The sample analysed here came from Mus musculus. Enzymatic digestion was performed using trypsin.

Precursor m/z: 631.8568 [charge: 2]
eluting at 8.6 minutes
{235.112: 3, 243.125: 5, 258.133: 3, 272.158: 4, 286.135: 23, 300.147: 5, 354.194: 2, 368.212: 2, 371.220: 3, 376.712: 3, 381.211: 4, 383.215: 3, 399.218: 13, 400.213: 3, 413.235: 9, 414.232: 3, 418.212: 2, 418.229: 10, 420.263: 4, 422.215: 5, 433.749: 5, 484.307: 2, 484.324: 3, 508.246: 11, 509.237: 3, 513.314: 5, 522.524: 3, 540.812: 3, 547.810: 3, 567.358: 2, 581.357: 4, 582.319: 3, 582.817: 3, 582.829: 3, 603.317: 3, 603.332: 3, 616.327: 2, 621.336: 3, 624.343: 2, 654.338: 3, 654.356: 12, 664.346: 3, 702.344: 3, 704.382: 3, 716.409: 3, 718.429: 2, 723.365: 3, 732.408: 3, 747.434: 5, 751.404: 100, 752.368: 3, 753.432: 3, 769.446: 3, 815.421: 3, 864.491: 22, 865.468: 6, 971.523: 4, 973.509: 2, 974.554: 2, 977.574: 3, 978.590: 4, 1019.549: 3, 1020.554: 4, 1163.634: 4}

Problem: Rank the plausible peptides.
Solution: VGELLPHVSSPK [0.99]

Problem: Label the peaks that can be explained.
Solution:
| m/z | ion |
|---|---|
| 418.229 | y4 |
| 654.356 | y6 |
| 751.404 | y7 |
| 864.491 | y8 |
| 977.574 | y9 |
| 1163.634 | y11 |
| 582.319 | y11++ |
| 286.135 | b3 |
| 399.218 | b4 |
| 1019.549 | b10 |
| 400.213 | y4-H2O |
| 381.211 | b4-H2O |
| 413.235 | int GELL |
| 508.246 | int PHVSS |
| 582.817 | y11++ 13C |

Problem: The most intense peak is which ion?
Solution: The peak at m/z 751.404 is assigned to y7, which represents the last 7 residues (PHVSSPK), charge 1+.

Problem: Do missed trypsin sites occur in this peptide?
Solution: Zero.

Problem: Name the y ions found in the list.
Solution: y4, y6, y7, y8, y9 and y11.